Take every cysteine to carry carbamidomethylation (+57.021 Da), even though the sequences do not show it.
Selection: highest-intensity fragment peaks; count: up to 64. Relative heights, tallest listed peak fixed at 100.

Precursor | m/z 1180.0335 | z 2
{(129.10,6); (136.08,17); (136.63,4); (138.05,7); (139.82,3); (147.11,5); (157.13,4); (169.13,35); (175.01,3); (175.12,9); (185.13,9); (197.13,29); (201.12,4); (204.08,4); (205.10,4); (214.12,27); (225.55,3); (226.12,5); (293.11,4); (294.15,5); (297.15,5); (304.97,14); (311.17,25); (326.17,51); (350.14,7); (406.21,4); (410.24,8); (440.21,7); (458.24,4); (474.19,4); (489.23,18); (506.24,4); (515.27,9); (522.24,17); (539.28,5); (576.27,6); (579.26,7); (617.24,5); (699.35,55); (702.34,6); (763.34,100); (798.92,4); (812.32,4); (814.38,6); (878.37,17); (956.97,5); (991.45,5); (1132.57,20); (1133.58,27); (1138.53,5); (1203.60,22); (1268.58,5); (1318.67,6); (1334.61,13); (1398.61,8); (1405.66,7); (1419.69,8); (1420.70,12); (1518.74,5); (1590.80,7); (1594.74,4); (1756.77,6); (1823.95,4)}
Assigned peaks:
129.10 y(1)-18
136.08 imm Y
147.11 y(1)
214.12 b(2)
294.15 y(2)
311.17 b(3)
326.17 int PVE
410.24 b(4)
440.21 int NPVE
458.24 y(4)-64
489.23 int PVEY
515.27 y(5)-64
522.24 y(4)
539.28 b(5)
576.27 int PVEYS
579.26 y(5)
617.24 int PSGPMM(ox)
699.35 y(7)-64
702.34 b(6)
763.34 y(7)
814.38 y(8)-64
878.37 y(8)
991.45 y(9)
1138.53 y(10)
1334.61 y(12)-64
1398.61 y(12)
ID: VNPVEYSTAMEFLDPSGPMM(ox)K 0.85; VNPVEYSTAMEFLDPSGPM(ox)MK 0.15
These differ only in where the modification sits.
Elemental formula: C103H159N23O34S3 | Explained intensity: 58% | Bond coverage: 14 of 20 | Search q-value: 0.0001 | Organism: Mus musculus

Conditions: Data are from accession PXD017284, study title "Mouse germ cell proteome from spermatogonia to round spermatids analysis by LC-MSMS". In terms of species, the sample is from Mus musculus. Sample details: material: male germ cells; fraction: fraction 3. The protease used was trypsin. Instrument used: Q Exactive HF. Fragmentation used: HCD.